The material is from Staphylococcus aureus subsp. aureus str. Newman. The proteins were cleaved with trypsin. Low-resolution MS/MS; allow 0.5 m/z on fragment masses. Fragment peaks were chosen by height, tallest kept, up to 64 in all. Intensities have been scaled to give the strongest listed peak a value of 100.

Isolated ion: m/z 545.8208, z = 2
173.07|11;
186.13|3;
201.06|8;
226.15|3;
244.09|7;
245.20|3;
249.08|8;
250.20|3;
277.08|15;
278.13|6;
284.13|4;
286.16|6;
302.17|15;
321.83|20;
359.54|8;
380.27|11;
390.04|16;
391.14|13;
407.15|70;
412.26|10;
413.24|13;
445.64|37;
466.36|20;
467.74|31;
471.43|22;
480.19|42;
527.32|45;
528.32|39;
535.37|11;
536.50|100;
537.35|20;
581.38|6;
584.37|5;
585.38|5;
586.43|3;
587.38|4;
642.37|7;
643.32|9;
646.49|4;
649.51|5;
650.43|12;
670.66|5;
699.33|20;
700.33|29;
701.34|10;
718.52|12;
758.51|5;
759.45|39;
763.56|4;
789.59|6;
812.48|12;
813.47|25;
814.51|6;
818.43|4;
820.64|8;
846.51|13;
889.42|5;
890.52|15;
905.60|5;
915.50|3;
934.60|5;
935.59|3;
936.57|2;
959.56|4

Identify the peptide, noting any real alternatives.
{"SITAHK[+8.0142]EAIL": "99%"}

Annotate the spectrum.
a2 173.07, b2 201.06, y2 245.20, b3-H2O 284.13, b3 302.17, y8++ 445.64, precursor-H2O++ 536.50, y5 581.38, b6 646.49, y6 718.52, b7-NH3 758.51, y7 789.59, b8 846.51, y8 890.52, b9 959.56